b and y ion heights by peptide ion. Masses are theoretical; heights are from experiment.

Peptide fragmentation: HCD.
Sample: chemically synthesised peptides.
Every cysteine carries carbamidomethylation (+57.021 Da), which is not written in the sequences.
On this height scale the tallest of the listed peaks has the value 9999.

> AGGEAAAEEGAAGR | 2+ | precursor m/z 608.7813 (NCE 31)
	129.066 [903] = b(2)
	175.119 [391] = y(1)
	186.087 [1120] = b(3)
	232.140 [1072] = y(2)
	303.178 [712] = y(3)
	315.130 [3332] = b(4)
	374.215 [397] = y(4)
	386.167 [2641] = b(5)
	431.236 [3310] = y(5)
	451.720 [399] = y(10)^2
	457.204 [2246] = b(6)
	528.241 [685] = b(7)
	560.279 [3296] = y(6)
	657.284 [439] = b(8)
	689.321 [5566] = y(7)
	760.358 [9999] = y(8)
	831.396 [8202] = y(9)
	902.433 [4926] = y(10)
	1031.475 [502] = y(11)
	1088.497 [321] = y(12)

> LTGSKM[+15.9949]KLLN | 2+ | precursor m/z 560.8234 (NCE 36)
	133.061 [9999] = y(1)
	215.139 [5649] = b(2)
	246.145 [4272] = y(2)
	359.193 [909] = b(4)
	381.731 [1295] = y(6)^2
	425.247 [798] = y(7)^2
	438.255 [2795] = b(8)^2
	453.758 [1723] = y(8)^2
	487.324 [1802] = y(4)
	504.281 [4309] = y(9)^2
	634.359 [1013] = y(5)
	762.418 [3628] = b(7)
	875.502 [4008] = b(8)
	906.508 [2303] = y(8)
	1007.555 [1416] = y(9)

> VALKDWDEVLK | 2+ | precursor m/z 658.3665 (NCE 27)
	147.113 [3784] = y(1)
	171.113 [4553] = b(2)
	260.197 [3899] = y(2)
	284.197 [1568] = b(3)
	359.265 [1195] = y(3)
	412.292 [618] = b(4)
	479.237 [748] = b(8)^2
	488.308 [3010] = y(4)
	516.772 [5288] = y(8)^2
	527.319 [1682] = b(5)
	528.772 [530] = b(9)^2
	573.314 [9999] = y(9)^2
	585.314 [204] = b(10)^2
	603.335 [964] = y(5)
	608.832 [6396] = y(10)^2
	713.398 [465] = b(6)
	789.414 [2900] = y(6)
	828.425 [1875] = b(7)
	904.441 [9691] = y(7)
	957.468 [2519] = b(8)
	1032.536 [4990] = y(8)
	1056.536 [3115] = b(9)
	1145.620 [2379] = y(9)
	1169.620 [1493] = b(10)
	1216.657 [418] = y(10)

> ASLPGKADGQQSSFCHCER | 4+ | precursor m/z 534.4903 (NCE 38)
	159.076 [4296] = b(2)
	175.119 [4533] = y(1)
	301.129 [2346] = y(4)^2
	304.162 [1855] = y(2)
	381.145 [2441] = y(5)^2
	454.679 [1885] = y(6)^2
	464.192 [7729] = y(3)
	498.195 [3310] = y(7)^2
	541.711 [3518] = y(8)^2
	570.576 [1137] = y(14)^3
	589.583 [1199] = y(15)^3
	601.251 [9999] = y(4)
	605.740 [958] = y(9)^2
	621.934 [4753] = y(16)^3
	687.836 [630] = b(14)^2
	698.280 [2651] = y(11)^2
	755.794 [2467] = y(12)^2
	761.282 [8344] = y(5)
	791.312 [4489] = y(13)^2
	855.360 [1237] = y(14)^2
	883.870 [3481] = y(15)^2
	908.350 [5102] = y(6)
	932.397 [1083] = y(16)^2
	995.382 [5351] = y(7)
	1082.414 [6552] = y(8)
	1210.473 [2444] = y(9)
	1395.553 [646] = y(11)

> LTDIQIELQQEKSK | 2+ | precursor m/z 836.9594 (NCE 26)
	147.113 [5795] = y(1)
	234.145 [1887] = y(2)
	330.166 [6254] = b(3)
	443.250 [2374] = b(4)
	571.309 [2135] = b(5)
	672.380 [2453] = y(11)^2
	729.894 [5331] = y(12)^2
	747.400 [1782] = y(6)
	780.417 [1905] = y(13)^2
	813.435 [1650] = b(7)
	860.484 [4455] = y(7)
	989.526 [9999] = y(8)
	1102.610 [9594] = y(9)
	1230.669 [8202] = y(10)

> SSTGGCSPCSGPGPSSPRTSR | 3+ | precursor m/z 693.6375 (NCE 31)
	175.071 [641] = b(2)
	175.119 [118] = y(1)
	276.119 [56] = b(3)
	308.680 [126] = y(5)^2
	333.140 [94] = b(4)
	352.196 [190] = y(6)^2
	363.199 [51] = y(3)
	390.162 [143] = b(5)
	395.712 [58] = y(7)^2
	444.238 [385] = y(8)^2
	472.749 [150] = y(9)^2
	521.275 [961] = y(10)^2
	549.786 [1306] = y(11)^2
	550.193 [97] = b(6)
	593.302 [1019] = y(12)^2
	637.225 [108] = b(7)
	673.318 [747] = y(13)^2
	721.844 [9999] = y(14)^2
	765.360 [4628] = y(15)^2
	845.375 [1870] = y(16)^2
	873.886 [2314] = y(17)^2
	902.397 [4577] = y(18)^2
	952.921 [1700] = y(19)^2
	996.437 [94] = y(20)^2

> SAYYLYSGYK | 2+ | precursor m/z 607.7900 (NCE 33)
	147.113 [4270] = y(1)
	159.076 [5366] = b(2)
	309.150 [337] = y(5)^2
	310.176 [1203] = y(2)
	322.140 [4970] = b(3)
	367.198 [2690] = y(3)
	447.224 [323] = y(7)^2
	454.230 [4768] = y(4)
	485.203 [430] = b(4)
	617.293 [7372] = y(5)
	730.377 [9999] = y(6)
	893.440 [8769] = y(7)
	1056.504 [4541] = y(8)

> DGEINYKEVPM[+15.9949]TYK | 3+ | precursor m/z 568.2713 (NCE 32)
	147.113 [857] = y(1)
	173.056 [2693] = b(2)
	302.098 [3037] = b(3)
	310.176 [856] = y(2)
	328.160 [2524] = y(5)^2
	411.224 [1171] = y(3)
	415.182 [281] = b(4)
	475.217 [89] = b(8)^2
	506.263 [1194] = y(8)^2
	529.225 [125] = b(5)
	558.259 [552] = y(4)
	587.794 [1247] = y(9)^2
	644.816 [3352] = y(10)^2
	655.312 [9999] = y(5)
	692.289 [361] = b(6)
	701.358 [3698] = y(11)^2
	754.380 [1411] = y(6)
	765.879 [1360] = y(12)^2
	794.390 [1068] = y(13)^2
	883.423 [2563] = y(7)
	949.426 [2199] = b(8)
	1011.518 [1398] = y(8)
	1048.495 [246] = b(9)
	1174.581 [538] = y(9)

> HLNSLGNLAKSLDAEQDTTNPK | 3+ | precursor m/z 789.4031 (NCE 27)
	147.113 [754] = y(1)
	244.166 [3393] = y(2)
	251.150 [5263] = b(2)
	358.208 [1139] = y(3)
	425.233 [897] = b(8)^2
	560.304 [1533] = y(5)
	565.309 [630] = b(5)
	568.315 [2154] = b(11)^2
	622.331 [641] = b(6)
	624.857 [1606] = b(12)^2
	675.331 [1380] = y(6)
	682.370 [1900] = b(13)^2
	723.857 [1693] = y(13)^2
	736.374 [2322] = b(7)
	759.376 [1343] = y(14)^2
	782.410 [685] = b(15)^2
	803.389 [1965] = y(7)
	849.458 [2344] = b(8)
	872.939 [689] = y(16)^2
	901.450 [1286] = y(17)^2
	903.953 [1493] = b(17)^2
	920.495 [4819] = b(9)
	932.432 [1855] = y(8)
	954.477 [748] = b(18)^2
	1001.508 [2522] = y(19)^2
	1003.469 [2580] = y(9)
	1058.529 [9999] = y(20)^2
	1062.022 [1871] = b(20)^2
	1115.072 [3154] = y(21)^2
	1118.496 [4528] = y(10)
	1231.580 [1686] = y(11)
	1318.612 [3881] = y(12)
	1446.707 [925] = y(13)
	1517.744 [544] = y(14)

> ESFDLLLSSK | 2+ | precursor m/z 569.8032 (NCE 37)
	147.113 [2800] = y(1)
	217.082 [1072] = b(2)
	234.145 [4152] = y(2)
	321.177 [9999] = y(3)
	434.261 [6537] = y(4)
	547.345 [5873] = y(5)
	660.429 [3701] = y(6)
	775.456 [5175] = y(7)
	922.524 [1369] = y(8)
	1009.556 [582] = y(9)

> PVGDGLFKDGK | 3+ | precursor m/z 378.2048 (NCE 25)
	147.113 [866] = y(1)
	197.128 [2423] = b(2)
	204.134 [7416] = y(2)
	224.132 [238] = y(4)^2
	254.150 [477] = b(3)
	297.666 [1501] = y(5)^2
	319.161 [2015] = y(3)
	354.208 [354] = y(6)^2
	369.177 [1900] = b(4)
	382.719 [3137] = y(7)^2
	426.198 [2500] = b(5)
	440.232 [1531] = y(8)^2
	447.256 [2658] = y(4)
	465.240 [4362] = b(9)^2
	468.743 [9999] = y(9)^2
	493.751 [238] = b(10)^2
	518.277 [6796] = y(10)^2
	539.282 [1343] = b(6)
	594.325 [4431] = y(5)
	686.351 [219] = b(7)
	707.409 [399] = y(6)
	764.430 [1168] = y(7)
	879.457 [646] = y(8)
	936.479 [1033] = y(9)

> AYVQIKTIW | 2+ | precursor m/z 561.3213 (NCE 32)
	205.097 [7114] = y(1)
	235.108 [9999] = b(2)
	318.181 [1009] = y(2)
	334.176 [2104] = b(3)
	419.229 [333] = y(3)
	444.271 [305] = y(7)^2
	462.235 [1710] = b(4)
	547.324 [4128] = y(4)
	575.319 [1039] = b(5)
	660.408 [3696] = y(5)
	703.414 [388] = b(6)
	788.466 [2934] = y(6)
	804.461 [2146] = b(7)
	887.535 [2134] = y(7)

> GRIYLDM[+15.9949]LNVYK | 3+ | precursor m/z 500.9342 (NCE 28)
	147.113 [4069] = y(1)
	214.130 [485] = b(2)
	302.184 [238] = b(5)^2
	310.176 [5551] = y(2)
	318.689 [412] = y(5)^2
	327.214 [1756] = b(3)
	359.698 [873] = b(6)^2
	392.207 [567] = y(6)^2
	409.245 [2524] = y(3)
	433.215 [1318] = b(7)^2
	449.721 [485] = y(7)^2
	489.758 [387] = b(8)^2
	490.277 [9486] = b(4)
	506.263 [1819] = y(8)^2
	523.287 [7621] = y(4)
	546.779 [402] = b(9)^2
	596.313 [539] = b(10)^2
	603.361 [5034] = b(5)
	636.372 [7494] = y(5)
	718.388 [9999] = b(6)
	783.407 [2561] = y(6)
	865.424 [4340] = b(7)
	898.434 [3676] = y(7)
	978.508 [373] = b(8)
	1092.551 [765] = b(9)
	1191.619 [347] = b(10)